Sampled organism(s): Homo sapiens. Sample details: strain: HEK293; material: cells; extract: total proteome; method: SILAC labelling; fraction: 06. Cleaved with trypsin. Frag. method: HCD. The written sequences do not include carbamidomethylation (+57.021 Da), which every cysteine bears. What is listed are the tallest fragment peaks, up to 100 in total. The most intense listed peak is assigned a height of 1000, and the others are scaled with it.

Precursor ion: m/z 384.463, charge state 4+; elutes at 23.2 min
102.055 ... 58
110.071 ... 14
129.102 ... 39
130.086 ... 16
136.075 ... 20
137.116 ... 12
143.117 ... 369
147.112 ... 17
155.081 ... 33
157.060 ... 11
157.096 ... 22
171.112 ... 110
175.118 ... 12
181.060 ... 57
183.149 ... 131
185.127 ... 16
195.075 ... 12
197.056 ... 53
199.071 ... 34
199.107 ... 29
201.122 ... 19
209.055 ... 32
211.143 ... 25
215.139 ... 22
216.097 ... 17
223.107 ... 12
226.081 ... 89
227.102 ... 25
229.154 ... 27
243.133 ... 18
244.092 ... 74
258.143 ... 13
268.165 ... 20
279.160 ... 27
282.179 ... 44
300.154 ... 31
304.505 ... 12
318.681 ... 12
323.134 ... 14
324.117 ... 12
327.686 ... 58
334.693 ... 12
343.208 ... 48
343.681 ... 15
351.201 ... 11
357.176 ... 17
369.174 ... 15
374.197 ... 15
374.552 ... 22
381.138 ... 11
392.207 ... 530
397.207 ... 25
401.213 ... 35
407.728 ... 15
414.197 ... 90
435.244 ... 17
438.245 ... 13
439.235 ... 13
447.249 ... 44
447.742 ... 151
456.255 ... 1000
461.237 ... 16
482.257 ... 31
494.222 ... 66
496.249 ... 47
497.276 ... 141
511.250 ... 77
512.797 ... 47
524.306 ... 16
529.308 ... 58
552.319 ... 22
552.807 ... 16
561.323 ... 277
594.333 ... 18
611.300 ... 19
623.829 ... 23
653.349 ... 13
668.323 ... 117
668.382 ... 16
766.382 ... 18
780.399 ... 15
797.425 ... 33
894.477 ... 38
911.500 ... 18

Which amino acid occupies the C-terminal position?
Lysine (K)

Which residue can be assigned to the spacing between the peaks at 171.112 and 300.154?
The gap amounts to 129.042; the matching residue is glutamate (E) at residue mass 129.043.

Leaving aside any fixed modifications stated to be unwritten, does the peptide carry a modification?
Modifications to report: none.

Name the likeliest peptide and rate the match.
{"GLENPLPERPREK": "99%"}

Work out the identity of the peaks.
102.055,immonium E
129.102,y1-H2O
130.086,y1-NH3
143.117,a2
147.112,y1
171.112,b2
183.149,int PL-CO
199.107,int PE-CO
211.143,int PL
215.139,int LE-CO
216.097,int EN-CO
226.081,int EN-H2O
227.102,int PE
243.133,int LE
244.092,int EN
258.143,y2-H2O
300.154,b3
304.505,y7+++
334.693,y5-NH3++
343.208,y5++
357.176,int LEN
374.552,y9+++
407.728,y6++
414.197,b4
447.249,y7-H2O++
447.742,y7-NH3++
456.255,y7++
494.222,b5-NH3
511.250,b5
512.797,y8++
529.308,y4
552.319,y9-H2O++
552.807,y9-NH3++
561.323,y9++
668.382,y5-NH3
797.425,y6-NH3
894.477,y7-NH3
911.500,y7

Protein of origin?
Serine/threonine-protein kinase PLK1 (PLK1, P53350), residues 346 to 358.